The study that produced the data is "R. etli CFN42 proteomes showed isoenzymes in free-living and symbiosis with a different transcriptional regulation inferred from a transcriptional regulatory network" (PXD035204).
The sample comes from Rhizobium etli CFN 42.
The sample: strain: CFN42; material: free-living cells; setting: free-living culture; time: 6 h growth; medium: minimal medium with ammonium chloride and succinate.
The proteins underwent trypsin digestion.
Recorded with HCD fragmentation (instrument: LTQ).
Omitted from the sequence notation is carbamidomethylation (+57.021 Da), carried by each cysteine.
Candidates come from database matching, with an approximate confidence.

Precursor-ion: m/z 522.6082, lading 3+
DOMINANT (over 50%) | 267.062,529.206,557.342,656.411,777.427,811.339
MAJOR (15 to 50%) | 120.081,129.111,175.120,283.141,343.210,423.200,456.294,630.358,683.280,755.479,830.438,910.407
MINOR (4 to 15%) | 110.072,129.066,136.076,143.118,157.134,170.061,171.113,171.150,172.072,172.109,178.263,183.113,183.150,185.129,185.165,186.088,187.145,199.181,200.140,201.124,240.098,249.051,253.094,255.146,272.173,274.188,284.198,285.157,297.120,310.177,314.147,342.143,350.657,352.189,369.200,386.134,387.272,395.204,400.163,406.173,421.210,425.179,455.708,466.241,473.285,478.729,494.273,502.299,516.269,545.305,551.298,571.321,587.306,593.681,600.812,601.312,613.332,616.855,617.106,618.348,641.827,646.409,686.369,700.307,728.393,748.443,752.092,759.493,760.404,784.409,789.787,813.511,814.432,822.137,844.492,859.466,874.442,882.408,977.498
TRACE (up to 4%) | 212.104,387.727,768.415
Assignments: y1 at 175.120 | y2 at 272.173 | y3 at 343.210 | y3^2 at 172.109 | y4 at 456.294 | y5 at 557.342 | y6 at 656.411 | y7 at 755.479 | b2 at 253.094 | b3 at 400.163 | b4 at 529.206 | b6 at 683.280 | b6^2 at 342.143 | b7 at 811.339 | b7^2 at 406.173 | b8 at 910.407 | b8^2 at 455.708 | y2-NH3 at 255.146 | a8 at 882.408 | IA-CO internal at 157.134 | VT-H2O internal at 183.113 | IA internal at 185.129 | GQ internal at 186.088 | VT internal at 201.124 | PGQ internal at 283.141 | GQV internal at 285.157 | imm(H) at 110.072 | imm(F) at 120.081
Sequence: HDFEPGQVVTIAPR
Match probability: 99%
Formula: C70H108N20O21
Theoretical neutral mass: 1564.7998 Da
Matched intensity: 46%
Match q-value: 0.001
Organism: Rhizobium etli
Order not fixed by the main ion series: H1-D2, P5-G6